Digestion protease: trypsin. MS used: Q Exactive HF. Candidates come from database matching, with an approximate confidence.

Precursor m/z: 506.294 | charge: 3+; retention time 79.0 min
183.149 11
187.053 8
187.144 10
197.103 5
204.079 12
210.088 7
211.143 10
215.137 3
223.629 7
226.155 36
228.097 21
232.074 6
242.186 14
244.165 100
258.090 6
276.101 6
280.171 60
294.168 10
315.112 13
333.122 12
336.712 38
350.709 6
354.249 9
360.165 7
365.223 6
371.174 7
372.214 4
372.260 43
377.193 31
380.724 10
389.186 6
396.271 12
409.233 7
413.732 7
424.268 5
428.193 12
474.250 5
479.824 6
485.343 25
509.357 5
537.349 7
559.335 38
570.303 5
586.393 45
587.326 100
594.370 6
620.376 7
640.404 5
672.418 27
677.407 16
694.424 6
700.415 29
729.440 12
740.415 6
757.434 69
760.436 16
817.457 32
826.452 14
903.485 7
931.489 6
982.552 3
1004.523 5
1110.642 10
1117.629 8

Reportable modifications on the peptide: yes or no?
Yes. Reportable: propionamide on C8.

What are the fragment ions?
244.165 (y2 +PK); 372.260 (y3 +K); 485.343 (y4 +I); 586.393 (y5 +T); 760.436 (y6 +C[Propionamide]); 380.724 (y6(2+)); 817.457 (y7 +G); 409.233 (y7(2+)); 677.407 (y12(2+)); 377.193 (b3 +YGR); 474.250 (b4 +P); 587.326 (b5 +L); 294.168 (b5(2+)); 700.415 (b6 +L); 350.709 (b6(2+)); 757.434 (b7 +G); 931.489 (b8 +C[Propionamide]); 226.155 (y2-H2O); 354.249 (y3-H2O); 372.214 (y6-NH3(2+)); 360.165 (b3-NH3); 570.303 (b5-NH3); 740.415 (b7-NH3); 559.335 (a5); 672.418 (a6); 729.440 (a7); 903.485 (a8); 183.149 (internal-PL-CO); 187.144 (internal-TI-CO); 204.079 (internal-GC[Propionamide]-CO); 211.143 (internal-PL); 215.137 (internal-TI); 232.074 (internal-GC[Propionamide]); 242.186 (internal-IK); 258.090 (internal-C[Propionamide]T-H2O); 276.101 (internal-C[Propionamide]T); 315.112 (internal-GC[Propionamide]T-H2O); 333.122 (internal-GC[Propionamide]T); 371.174 (internal-C[Propionamide]TI-H2O); 389.186 (internal-C[Propionamide]TI); 424.268 (internal-GRPL)

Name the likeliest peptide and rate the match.
1. YGRPLLGC[Propionamide]TIKPK: probable

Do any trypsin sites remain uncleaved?
No missed sites.